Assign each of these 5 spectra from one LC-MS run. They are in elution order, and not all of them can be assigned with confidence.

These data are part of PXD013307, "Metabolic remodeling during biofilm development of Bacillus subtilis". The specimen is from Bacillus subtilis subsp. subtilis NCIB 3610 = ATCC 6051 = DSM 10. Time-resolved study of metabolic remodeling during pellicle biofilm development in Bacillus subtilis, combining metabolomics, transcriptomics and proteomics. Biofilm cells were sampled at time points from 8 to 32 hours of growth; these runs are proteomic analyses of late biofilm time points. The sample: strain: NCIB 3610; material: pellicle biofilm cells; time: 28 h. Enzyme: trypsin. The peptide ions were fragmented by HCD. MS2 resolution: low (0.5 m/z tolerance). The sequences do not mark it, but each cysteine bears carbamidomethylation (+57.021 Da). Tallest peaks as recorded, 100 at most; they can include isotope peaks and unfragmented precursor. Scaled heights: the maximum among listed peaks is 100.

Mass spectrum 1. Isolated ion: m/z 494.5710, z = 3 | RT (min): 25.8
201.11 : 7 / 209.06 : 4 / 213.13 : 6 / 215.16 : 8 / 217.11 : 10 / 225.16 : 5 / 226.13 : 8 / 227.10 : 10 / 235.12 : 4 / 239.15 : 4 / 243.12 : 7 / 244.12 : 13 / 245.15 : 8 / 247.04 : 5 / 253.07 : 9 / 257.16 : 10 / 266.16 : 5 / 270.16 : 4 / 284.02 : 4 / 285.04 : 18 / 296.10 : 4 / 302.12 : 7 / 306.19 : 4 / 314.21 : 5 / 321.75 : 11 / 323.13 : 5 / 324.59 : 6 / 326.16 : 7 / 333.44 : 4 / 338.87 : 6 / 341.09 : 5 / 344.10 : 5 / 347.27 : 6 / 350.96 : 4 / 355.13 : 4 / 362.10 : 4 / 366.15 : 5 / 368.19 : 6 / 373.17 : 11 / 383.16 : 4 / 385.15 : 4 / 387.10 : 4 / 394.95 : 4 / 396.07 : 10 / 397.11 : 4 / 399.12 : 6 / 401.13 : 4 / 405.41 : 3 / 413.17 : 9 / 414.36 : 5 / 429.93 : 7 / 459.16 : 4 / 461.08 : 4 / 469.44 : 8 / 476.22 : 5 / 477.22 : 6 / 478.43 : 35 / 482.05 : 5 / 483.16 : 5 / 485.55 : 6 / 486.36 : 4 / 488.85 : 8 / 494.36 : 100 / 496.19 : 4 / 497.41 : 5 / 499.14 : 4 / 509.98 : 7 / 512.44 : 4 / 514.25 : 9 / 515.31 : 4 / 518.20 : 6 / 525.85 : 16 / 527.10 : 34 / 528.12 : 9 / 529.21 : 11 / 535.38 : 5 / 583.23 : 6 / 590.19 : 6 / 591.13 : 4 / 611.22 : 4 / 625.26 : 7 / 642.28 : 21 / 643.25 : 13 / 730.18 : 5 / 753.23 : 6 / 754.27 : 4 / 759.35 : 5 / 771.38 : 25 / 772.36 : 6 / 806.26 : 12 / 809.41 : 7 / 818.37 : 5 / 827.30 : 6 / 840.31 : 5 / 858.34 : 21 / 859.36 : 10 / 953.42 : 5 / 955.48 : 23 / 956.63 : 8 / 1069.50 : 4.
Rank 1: unassigned

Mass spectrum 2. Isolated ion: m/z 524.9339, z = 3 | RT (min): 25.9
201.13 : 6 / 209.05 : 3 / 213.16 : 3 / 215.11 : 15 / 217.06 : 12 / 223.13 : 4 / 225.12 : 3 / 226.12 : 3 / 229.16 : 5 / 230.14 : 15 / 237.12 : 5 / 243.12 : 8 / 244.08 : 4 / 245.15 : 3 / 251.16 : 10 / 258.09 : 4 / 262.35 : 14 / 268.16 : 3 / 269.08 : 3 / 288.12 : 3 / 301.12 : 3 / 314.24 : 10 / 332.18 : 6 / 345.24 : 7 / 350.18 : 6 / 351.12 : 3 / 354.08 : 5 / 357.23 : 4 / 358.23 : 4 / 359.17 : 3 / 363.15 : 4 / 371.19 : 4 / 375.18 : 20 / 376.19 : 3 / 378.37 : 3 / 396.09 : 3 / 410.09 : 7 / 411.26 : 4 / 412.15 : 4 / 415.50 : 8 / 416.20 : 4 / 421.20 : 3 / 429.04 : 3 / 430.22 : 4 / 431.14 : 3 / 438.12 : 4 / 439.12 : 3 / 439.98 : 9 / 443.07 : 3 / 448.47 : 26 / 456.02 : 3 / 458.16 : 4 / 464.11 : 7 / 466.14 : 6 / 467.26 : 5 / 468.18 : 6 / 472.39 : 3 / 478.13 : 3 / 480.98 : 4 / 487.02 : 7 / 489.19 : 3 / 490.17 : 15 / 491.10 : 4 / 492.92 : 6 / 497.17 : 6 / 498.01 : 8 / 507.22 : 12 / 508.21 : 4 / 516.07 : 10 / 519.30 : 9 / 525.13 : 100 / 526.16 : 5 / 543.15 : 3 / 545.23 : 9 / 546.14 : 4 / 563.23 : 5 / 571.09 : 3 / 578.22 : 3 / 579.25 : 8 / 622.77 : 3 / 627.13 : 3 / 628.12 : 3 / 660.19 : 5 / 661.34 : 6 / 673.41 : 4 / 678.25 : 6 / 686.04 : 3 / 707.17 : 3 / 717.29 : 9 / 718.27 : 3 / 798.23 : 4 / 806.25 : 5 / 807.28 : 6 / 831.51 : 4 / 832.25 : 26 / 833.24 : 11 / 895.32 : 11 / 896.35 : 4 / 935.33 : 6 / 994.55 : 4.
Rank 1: N(+0.98)NVHLVPGNHDISR
Match probability: 60%
Other possibilities: NN(+0.98)VHLVPGNHDISR (confidence 40%)
The doubt is over which residue is modified.
Ion assignments, assuming the first: b8 (832.25) | y8²⁺ (448.47) | y3 (375.18) | b2 (230.14) | y4 (490.17) | y2 (262.35) | y8 (895.32) | b8 13C (833.24) | y5²⁺ (314.24) | b5 (579.25) | y9²⁺ (498.01) | y11³⁺ (415.50) | b4 (466.14) | b6 (678.25) | y9 (994.55) | y8 13C (896.35) | y4 13C (491.10) | y7 (798.23) | y5 (627.13) | y11²⁺ (622.77) | a3 (301.12) | y3 13C (376.19)

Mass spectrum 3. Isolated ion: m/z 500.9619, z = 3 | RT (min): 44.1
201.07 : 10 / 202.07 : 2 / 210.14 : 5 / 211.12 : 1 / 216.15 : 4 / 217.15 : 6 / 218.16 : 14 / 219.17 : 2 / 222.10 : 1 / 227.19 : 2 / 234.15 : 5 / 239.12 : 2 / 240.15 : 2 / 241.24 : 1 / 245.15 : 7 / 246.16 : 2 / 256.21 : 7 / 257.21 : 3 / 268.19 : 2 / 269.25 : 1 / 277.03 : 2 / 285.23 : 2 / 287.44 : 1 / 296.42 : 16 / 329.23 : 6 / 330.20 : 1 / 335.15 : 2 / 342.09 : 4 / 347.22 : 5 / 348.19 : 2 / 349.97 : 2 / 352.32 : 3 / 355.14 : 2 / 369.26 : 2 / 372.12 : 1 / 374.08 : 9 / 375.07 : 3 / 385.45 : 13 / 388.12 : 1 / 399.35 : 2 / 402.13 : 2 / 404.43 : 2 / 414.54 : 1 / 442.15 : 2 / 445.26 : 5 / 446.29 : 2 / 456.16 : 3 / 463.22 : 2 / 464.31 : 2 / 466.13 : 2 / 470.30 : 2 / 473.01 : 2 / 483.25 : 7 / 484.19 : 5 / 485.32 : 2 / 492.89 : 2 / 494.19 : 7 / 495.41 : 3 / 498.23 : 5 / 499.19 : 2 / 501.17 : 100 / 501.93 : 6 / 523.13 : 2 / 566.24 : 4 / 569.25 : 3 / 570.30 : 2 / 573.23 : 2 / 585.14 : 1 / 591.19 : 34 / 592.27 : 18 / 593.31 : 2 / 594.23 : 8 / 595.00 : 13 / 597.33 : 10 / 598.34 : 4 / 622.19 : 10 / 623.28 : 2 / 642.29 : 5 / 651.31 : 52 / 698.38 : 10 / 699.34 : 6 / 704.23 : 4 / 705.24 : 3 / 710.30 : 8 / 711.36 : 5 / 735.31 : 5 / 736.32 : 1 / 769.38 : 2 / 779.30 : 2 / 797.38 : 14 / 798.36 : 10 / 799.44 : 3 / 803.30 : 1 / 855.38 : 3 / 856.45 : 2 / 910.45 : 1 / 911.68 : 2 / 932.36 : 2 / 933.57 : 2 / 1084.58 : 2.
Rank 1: SLIGK(+70.04)EVLPFEAK
Match probability: 85%
Other possibilities: something else (confidence 15%)
Ion assignments: y11²⁺ (651.31) | y5 (591.19) | y5 13C (592.27) | y5²⁺ (296.42) | b7 (797.38) | y2 (218.16) | b6 (698.38) | b2 (201.07) | y10²⁺ (594.23) | y4 (494.19) | b6 13C (699.34) | y3-H2O (329.23) | y3 (347.22) | y9²⁺ (566.24) | y6 (704.23) | y5-H2O (573.23) | b8 (910.45)

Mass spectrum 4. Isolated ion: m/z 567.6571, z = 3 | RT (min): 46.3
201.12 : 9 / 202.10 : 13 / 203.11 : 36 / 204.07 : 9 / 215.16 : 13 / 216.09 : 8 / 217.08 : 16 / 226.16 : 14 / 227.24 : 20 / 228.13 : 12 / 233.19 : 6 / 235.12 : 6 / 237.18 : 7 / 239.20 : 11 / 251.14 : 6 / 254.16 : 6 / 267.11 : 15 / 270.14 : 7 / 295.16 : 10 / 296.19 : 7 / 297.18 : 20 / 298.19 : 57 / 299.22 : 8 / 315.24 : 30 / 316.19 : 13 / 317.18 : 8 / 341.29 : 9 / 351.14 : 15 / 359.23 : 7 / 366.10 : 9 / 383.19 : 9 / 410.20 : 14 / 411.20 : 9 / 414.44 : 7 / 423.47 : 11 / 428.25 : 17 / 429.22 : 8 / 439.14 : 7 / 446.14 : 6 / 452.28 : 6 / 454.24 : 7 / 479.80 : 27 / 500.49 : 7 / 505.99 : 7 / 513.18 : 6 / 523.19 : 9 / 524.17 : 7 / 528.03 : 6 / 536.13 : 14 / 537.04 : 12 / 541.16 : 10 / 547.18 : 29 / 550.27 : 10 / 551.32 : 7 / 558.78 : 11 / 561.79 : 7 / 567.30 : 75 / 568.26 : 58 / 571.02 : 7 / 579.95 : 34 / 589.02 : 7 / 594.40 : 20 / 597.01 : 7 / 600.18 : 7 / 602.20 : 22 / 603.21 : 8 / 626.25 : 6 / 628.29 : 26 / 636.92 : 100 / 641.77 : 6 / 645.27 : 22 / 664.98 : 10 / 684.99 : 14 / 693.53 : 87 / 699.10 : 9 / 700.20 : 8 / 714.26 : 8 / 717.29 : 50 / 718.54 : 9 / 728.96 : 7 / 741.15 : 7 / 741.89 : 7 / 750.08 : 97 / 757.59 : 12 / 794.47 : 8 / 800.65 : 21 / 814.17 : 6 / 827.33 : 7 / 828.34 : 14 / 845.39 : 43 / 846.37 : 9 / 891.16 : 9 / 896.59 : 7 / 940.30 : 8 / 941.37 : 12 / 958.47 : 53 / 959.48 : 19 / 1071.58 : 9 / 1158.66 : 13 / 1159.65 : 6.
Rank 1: TTLLNSILQN(+0.98)REGLK
Match probability: 98%
Ion assignments: y11²⁺ (636.92) | y13²⁺ (750.08) | y12²⁺ (693.53) | b3-H2O (298.19) | y8 (958.47) | y6 (717.29) | y7 (845.39) | b2 (203.11) | y10²⁺ (579.95) | y8²⁺ (479.80) | y5 or a6 (602.20) | y14²⁺ (800.65) | y8 13C (959.48) | y9²⁺ (536.13) | y7-NH3 (828.34) | y10 (1158.66) | y7²⁺ (423.47) | b10²⁺ (550.27) | y9 (1071.58) | y7 13C (846.37) | y6²⁺ (359.23) | y10 13C (1159.65) | y4 (446.14)

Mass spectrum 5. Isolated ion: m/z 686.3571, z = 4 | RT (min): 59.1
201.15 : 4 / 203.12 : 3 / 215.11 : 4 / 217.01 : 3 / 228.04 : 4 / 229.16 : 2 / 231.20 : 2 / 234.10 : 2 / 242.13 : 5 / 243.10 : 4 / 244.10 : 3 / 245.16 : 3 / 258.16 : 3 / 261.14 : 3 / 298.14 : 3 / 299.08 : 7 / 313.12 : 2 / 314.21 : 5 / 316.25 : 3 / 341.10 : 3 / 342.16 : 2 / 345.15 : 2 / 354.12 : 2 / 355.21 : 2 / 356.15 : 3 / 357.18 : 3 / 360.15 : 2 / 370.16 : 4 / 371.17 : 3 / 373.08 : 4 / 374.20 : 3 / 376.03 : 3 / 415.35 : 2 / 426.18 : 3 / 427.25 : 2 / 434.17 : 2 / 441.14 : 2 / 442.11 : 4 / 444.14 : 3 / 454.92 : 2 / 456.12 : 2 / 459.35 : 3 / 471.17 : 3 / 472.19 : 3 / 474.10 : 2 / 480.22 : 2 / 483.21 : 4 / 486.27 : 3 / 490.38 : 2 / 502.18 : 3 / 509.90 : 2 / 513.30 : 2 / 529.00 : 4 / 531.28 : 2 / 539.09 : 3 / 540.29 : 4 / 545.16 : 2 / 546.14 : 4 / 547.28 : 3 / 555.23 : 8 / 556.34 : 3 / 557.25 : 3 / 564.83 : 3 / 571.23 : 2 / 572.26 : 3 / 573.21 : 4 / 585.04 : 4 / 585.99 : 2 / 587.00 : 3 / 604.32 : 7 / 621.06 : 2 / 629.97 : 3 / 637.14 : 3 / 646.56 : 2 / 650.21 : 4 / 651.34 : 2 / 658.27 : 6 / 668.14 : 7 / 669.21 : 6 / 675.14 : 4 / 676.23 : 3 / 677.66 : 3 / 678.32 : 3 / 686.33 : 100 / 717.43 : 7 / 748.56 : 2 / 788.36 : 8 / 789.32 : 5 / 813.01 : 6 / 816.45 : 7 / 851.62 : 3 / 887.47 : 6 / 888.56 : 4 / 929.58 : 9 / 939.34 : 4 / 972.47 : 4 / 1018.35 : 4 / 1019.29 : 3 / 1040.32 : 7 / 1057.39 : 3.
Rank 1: GIQALYQALHSEANQVMVIEGDVQK selected as M+1
Match probability: 98%
Ion assignments: y7 (788.36) | b3 (299.08) | b15²⁺ (813.01) | y8 (887.47) | y7 13C (789.32) | b4 (370.16) | y5 (546.14) | y6 (675.14) | b5 (483.21) | y9 (1018.35) | y8 13C (888.56) | y9 13C (1019.29) | y3-H2O (356.15) | y3 (374.20) | y9²⁺ (509.90)